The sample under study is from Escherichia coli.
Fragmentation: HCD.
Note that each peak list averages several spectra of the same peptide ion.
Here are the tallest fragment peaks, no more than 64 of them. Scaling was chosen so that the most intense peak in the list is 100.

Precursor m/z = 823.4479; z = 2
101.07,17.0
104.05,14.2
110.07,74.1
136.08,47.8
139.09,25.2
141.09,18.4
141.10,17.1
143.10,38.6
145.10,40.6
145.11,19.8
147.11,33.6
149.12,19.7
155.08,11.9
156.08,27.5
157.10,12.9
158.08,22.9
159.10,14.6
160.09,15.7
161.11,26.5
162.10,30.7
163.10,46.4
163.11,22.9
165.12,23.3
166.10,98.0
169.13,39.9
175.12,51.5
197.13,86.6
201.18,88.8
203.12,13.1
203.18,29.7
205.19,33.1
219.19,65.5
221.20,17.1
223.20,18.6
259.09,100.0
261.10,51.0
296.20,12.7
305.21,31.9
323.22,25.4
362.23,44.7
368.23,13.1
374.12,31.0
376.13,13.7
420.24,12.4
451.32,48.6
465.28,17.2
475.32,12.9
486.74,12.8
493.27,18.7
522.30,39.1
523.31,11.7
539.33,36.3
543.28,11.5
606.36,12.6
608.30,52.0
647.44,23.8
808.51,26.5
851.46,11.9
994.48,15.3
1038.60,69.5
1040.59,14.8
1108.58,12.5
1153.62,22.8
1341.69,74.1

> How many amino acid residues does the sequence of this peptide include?
Peptide length = 13 residues.

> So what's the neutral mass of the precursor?
1644.881 Da, the result of (m/z minus 1.00728) times 2.

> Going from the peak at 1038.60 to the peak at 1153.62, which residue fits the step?
Peak-to-peak difference 115.02; matches asparagine (N) with deamidation, residue mass 115.03.

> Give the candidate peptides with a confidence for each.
{"(itraq8)-GMN(deam)TEGVLPGPLR": "secure, 99%"}

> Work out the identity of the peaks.
b_11-17 (1341.69), y_10 (1038.60), b_3 (608.30), y_1 (175.12), b_1 (362.23), y_5-17 (522.30), y_5 (539.33), cleaved tag (305.21), y_8 (808.51), y_11 (1153.62), b_2 (493.27), a_2 (465.28), b_7 (994.48), immonium M (104.05), y_3-17 (368.23), y_5-17 13C (523.31)